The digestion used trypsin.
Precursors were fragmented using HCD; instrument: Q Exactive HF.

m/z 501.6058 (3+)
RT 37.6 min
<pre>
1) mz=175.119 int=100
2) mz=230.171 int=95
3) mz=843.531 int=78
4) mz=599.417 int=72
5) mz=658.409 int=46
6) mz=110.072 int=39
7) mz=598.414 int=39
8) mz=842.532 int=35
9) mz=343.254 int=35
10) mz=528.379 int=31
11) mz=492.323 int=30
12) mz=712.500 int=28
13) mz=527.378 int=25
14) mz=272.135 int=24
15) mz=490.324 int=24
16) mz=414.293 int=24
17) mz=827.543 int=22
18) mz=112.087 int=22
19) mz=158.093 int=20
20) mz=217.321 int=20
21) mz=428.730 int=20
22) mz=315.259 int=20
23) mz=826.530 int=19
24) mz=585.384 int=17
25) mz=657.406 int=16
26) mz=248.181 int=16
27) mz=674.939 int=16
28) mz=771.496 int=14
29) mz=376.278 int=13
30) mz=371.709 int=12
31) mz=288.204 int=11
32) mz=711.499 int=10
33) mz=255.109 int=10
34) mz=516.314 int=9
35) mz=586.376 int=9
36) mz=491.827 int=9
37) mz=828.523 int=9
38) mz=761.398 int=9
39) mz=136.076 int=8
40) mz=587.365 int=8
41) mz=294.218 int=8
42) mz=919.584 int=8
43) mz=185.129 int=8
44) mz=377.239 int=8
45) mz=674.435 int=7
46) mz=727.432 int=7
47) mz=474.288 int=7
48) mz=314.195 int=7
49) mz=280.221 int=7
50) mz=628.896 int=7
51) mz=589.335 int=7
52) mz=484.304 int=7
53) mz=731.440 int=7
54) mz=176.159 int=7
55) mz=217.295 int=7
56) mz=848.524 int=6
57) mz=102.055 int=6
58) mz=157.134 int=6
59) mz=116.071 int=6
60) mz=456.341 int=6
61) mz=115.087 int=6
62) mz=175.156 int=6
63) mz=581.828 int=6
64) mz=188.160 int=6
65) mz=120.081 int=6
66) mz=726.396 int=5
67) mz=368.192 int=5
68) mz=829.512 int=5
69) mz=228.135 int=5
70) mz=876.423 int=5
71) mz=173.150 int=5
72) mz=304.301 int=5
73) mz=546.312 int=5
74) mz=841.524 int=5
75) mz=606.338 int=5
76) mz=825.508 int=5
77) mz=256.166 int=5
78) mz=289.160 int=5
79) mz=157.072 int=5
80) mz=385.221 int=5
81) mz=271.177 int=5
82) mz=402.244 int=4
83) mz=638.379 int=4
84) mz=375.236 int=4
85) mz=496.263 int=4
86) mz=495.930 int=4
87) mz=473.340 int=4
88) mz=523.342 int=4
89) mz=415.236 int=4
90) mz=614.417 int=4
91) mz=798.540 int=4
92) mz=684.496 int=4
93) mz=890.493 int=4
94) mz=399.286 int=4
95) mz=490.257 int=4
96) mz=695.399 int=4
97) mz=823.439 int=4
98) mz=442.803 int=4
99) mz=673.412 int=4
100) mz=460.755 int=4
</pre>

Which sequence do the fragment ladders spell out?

Precursor neutral mass is 1501.796 Da (m/z 501.6058, charge state 3+).

With water plus a proton (19.018) as the starting point, the y ladder from the C-terminus reads:
y1 175.119: +156.101 = R
y2 288.204: +113.085 = L/I
y4 516.314: +228.110 = perhaps D + L/I, or E + V, or M + P (order unknown)
y6 761.398: +245.084 = perhaps M + N (order unknown)
y7 876.423: +115.025 = D
Beyond the last y ion, up to the whole peptide (MH+): 626.38 = a gap (residues unknown)

b series | from N-terminus | start H+ (1.007):
b1 377.239: +376.232 = F with the terminal +229.16
b2 490.324: +113.085 = L/I

Given the precursor mass, the b ion at 490.324 and the y ion at 876.423 break bonds that are 137.06 apart: H

The steps fix (+229.16)-FLHD[gap 245.084][gap 228.110]LR, where a mass stands for residues that they leave open. L is written for L/I.

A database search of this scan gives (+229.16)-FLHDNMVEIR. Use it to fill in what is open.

The gap of 245.084 is NM, calculated 245.083.
The gap of 228.110 is VE, calculated 228.111.
Calculated mass 1501.791 Da; observed 1501.796 Da.

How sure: 99%
Annotation: 175.119 = y1, 288.204 = y2, 516.314 = y4, 761.398 = y6, 876.423 = y7, 377.239 = b1, 490.324 = b2, 314.195 = b3^2+, 371.709 = b4^2+, 428.730 = b5^2+, 158.093 = y1-NH3, 271.177 = y2-NH3, 495.930 = precursor-NH3^3+, 102.055 = imm. E, 110.072 = imm. H, 112.087 = imm. R-NH3, 120.081 = imm. F, 230.171 = cleaved tag, 496.263 = precursor-NH3^3+ 13C
Probably mixed in: (+229.16)-IALALNR, charge 2, m/z 500.33; its peaks: 289.160 = y2, 402.244 = y3, 414.293 = b2, 527.378 = b3, 598.414 = b4, 657.406 = y6, 711.499 = b5